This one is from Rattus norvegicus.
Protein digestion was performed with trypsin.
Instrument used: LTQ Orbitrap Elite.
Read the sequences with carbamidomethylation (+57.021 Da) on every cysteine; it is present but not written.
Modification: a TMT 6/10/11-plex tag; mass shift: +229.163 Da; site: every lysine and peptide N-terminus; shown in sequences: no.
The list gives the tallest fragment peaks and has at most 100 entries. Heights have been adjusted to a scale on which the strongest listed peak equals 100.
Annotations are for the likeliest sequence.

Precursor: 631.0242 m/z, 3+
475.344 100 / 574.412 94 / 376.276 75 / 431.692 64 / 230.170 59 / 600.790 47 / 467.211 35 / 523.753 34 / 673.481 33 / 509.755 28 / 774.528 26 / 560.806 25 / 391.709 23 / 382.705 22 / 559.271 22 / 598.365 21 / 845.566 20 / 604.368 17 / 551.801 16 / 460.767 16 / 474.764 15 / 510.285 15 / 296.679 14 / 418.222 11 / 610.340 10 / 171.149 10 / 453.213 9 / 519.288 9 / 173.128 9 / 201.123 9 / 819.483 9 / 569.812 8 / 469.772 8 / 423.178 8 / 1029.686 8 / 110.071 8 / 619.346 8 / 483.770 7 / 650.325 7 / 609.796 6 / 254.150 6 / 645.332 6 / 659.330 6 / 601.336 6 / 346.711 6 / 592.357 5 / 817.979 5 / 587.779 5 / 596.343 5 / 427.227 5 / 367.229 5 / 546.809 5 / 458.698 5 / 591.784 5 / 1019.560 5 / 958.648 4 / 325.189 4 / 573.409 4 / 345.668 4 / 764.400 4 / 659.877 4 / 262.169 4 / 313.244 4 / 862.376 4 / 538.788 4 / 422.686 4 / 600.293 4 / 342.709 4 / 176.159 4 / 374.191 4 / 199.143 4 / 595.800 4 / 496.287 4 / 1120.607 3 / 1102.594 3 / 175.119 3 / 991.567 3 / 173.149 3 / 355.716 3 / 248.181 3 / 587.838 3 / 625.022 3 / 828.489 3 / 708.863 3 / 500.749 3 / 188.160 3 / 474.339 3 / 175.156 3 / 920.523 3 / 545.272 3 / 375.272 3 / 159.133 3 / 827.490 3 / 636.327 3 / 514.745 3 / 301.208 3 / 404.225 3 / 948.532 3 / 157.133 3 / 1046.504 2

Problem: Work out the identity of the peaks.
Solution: 376.276 y1 +K, 475.344 y2 +V, 574.412 y3 +V, 673.481 y4 +V, 774.528 y5 +T, 845.566 y6 +A, 958.648 y7 +L, 1029.686 y8 +A, 367.229 b1 +H, 262.169 b2^2+ +R, 345.668 b3^2+ +S(ph), 862.376 b5 +GD, 431.692 b5^2+, 467.211 b6^2+ +A, 1046.504 b7 +L, 523.753 b7^2+, 559.271 b8^2+ +A, 609.796 b9^2+ +T, 659.330 b10^2+ +V, 708.863 b11^2+ +V, 592.357 b3-H3PO4, 296.679 b3-H3PO4^2+, 325.189 b4-H3PO4^2+, 764.400 b5-H3PO4, 382.705 b5-H3PO4^2+, 422.686 b5-H2O^2+, 423.178 b5-NH3^2+, 418.222 b6-H3PO4^2+, 458.698 b6-NH3^2+, 474.764 b7-H3PO4^2+, 514.745 b7-H2O^2+, 1019.560 b8-H3PO4, 510.285 b8-H3PO4^2+, 1120.607 b9-H3PO4, 560.806 b9-H3PO4^2+, 600.790 b9-H2O^2+, 610.340 b10-H3PO4^2+, 650.325 b10-H2O^2+, 659.877 b11-H3PO4^2+, 598.365 prec-H3PO4^3+, 625.022 prec-H2O^3+, 171.149 int(VV-CO), 173.128 int(TV-CO), 199.143 int(VV), 201.123 int(TV), 110.071 imm H, 230.170 tag ion

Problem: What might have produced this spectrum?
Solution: HRS(ph)GDALATVVVK (prob. 99%)

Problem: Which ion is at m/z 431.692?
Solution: m/z 431.692 = b5^2+; the first 5 residues (HRSGD), charge 2+.